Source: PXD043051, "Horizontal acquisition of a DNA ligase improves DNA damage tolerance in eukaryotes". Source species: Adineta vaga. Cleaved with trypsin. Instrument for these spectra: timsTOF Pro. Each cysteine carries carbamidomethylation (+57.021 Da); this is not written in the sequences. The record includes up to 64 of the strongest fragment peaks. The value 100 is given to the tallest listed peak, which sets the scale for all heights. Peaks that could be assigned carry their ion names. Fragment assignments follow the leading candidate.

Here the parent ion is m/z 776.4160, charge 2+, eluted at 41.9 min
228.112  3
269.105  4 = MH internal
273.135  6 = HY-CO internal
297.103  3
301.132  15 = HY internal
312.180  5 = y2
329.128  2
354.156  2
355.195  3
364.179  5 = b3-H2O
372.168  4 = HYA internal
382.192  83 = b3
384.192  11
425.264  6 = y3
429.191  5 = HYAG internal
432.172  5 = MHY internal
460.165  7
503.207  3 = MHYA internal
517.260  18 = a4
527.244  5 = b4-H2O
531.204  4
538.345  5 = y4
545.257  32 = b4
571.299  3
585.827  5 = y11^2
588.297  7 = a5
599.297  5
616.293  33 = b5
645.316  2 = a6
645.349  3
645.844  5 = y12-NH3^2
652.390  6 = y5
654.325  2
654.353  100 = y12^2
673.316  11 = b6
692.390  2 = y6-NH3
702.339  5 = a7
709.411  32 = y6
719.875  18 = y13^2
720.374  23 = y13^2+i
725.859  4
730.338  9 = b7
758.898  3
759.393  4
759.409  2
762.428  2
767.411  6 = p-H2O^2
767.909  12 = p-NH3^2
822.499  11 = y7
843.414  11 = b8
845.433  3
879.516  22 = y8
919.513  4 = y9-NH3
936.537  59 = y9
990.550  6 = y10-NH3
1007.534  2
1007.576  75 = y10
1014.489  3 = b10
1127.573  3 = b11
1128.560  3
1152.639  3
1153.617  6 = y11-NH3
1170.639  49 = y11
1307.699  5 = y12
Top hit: LMHYAGGIGNILHR [0.99]
Modified residues: none; Chemical formula: C69H110N22O17S; Calculated mass: 1550.8140 Da; Backbone bonds with an ion: 12 of 13; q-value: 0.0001; Neutral mass: 1550.817 Da; Order not shown by the fragments: H13-R14